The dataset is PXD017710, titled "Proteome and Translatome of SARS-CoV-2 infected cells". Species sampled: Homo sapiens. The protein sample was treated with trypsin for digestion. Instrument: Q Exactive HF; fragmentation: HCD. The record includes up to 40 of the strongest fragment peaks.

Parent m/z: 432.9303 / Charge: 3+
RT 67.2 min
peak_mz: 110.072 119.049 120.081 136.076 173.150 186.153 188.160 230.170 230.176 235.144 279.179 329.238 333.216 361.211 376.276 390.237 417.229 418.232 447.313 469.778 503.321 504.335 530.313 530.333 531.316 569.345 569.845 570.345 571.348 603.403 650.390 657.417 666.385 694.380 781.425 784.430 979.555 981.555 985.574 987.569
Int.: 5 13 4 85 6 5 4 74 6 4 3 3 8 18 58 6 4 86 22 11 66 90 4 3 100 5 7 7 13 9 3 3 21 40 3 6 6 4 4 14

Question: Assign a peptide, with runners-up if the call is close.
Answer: [TMT6plex]-MGIYVGAK[TMT6plex]
Confidence: very strong, 99%

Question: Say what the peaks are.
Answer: 136.076 immonium Y, 230.170 cleaved tag, 333.216 a1, 361.211 b1, 376.276 y1, 390.237 a2, 418.232 b2, 447.313 y2, 503.321 a3, 504.335 y3, 531.316 b3, 603.403 y4, 666.385 a4, 694.380 b4

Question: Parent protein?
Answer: ATP-dependent 6-phosphofructokinase, liver type (PFKL, P17858), residues 40 to 47; it is shared, with other genes numbering 1.

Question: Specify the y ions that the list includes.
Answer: y1, y2, y3 and y4.